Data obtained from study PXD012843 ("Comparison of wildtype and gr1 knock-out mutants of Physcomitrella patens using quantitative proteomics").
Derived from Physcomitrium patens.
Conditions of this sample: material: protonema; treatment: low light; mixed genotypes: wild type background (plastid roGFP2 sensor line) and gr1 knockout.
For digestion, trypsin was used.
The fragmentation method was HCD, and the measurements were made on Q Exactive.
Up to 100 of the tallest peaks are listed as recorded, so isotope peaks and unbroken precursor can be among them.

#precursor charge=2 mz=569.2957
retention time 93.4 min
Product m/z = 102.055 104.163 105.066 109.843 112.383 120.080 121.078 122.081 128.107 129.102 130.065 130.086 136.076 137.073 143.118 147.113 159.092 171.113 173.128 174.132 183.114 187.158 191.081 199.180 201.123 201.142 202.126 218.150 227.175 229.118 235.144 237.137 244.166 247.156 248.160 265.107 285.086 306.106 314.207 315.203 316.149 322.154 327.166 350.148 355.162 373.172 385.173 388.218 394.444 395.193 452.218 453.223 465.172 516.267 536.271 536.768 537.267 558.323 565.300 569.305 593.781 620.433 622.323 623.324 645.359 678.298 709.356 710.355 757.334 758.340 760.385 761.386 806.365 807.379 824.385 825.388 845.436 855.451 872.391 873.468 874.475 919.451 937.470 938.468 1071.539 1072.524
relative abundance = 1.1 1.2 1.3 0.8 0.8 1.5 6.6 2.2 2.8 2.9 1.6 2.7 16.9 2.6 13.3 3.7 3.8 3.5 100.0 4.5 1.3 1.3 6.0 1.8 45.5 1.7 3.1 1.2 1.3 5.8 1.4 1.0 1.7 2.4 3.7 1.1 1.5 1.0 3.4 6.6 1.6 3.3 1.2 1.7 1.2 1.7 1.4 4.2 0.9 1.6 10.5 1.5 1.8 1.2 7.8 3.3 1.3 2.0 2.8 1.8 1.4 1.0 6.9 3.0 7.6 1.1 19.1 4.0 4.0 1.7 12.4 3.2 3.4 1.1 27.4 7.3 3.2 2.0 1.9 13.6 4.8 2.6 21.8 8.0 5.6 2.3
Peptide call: SIIDSGIGM(ox)TK
Estimated probability: 99%
Runners-up: nothing close
Modifications: oxidation on M9; Matched intensity: 75%; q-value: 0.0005; Peptide ends: one end was not made by the enzyme
Fragment assignments:
* 129.102 = y1-H2O
* 130.086 = y1-NH3
* 143.118 = internal GI-CO
* 147.113 = y1
* 171.113 = internal GI
* 173.128 = a2
* 174.132 = a2 isotope
* 183.114 = b2-H2O
* 199.180 = internal II-CO
* 201.123 = b2
* 202.126 = b2 isotope
* 227.175 = internal II
* 229.118 = internal ID
* 248.160 = y2
* 314.207 = b3
* 316.149 = internal IDS
* 373.172 = internal IDSG
* 388.218 = y4-CH4SO
* 395.193 = y3
* 452.218 = y4
* 453.223 = y4 isotope
* 516.267 = b5
* 558.323 = y6-CH4SO
* 565.300 = y5
* 622.323 = y6
* 623.324 = y6 isotope
* 645.359 = y7-CH4SO
* 709.356 = y7
* 710.355 = y7 isotope
* 760.385 = y8-CH4SO
* 761.386 = y8-CH4SO isotope
* 806.365 = y8-H2O
* 824.385 = y8
* 825.388 = y8 isotope
* 873.468 = y9-CH4SO
* 874.475 = y9-CH4SO isotope
* 919.451 = y9-H2O
* 937.470 = y9
* 938.468 = y9 isotope